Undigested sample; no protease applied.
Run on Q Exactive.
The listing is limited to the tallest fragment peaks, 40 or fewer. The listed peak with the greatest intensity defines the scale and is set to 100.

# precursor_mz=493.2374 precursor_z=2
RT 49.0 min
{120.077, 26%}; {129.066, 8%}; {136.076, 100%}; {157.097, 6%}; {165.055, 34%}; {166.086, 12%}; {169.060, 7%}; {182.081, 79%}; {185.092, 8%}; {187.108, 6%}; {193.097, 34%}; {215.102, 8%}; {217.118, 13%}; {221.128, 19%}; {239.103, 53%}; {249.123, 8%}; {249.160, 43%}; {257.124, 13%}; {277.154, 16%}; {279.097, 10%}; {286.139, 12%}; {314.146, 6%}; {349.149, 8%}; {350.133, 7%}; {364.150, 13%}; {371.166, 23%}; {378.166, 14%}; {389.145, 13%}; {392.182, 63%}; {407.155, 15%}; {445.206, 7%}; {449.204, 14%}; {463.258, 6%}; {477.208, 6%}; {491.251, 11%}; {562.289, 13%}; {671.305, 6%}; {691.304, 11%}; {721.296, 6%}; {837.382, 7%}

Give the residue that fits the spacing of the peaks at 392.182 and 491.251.
That is a gap of 99.069, so it matches valine (V) (residue mass 99.068).

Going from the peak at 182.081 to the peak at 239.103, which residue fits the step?
Observed 57.022, residue mass 57.021, matched to glycine (G).

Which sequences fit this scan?
1. LYDVAGQGY (99%)

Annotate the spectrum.
- y(1), 182.08
- y(2), 239.10
- b(2), 277.15
- b(3), 392.18
- b(4), 491.25
- b(5), 562.29
- y(3)-H2O, 349.15
- y(3)-NH3, 350.13
- y(4)-NH3, 407.16
- y(7)-H2O, 691.30
- a(2), 249.16
- a(4), 463.26
- int(AG), 129.07
- int(DV-CO), 187.11
- int(DV), 215.10
- int(AGQ), 257.12
- int(YD), 279.10
- int(DVA), 286.14
- int(AGQG), 314.15
- int(YDV), 378.17
- int(YDVA), 449.20
- Imm-Y, 136.08

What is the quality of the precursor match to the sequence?
Calculated m/z 493.2349 implies an error of +5.1 ppm.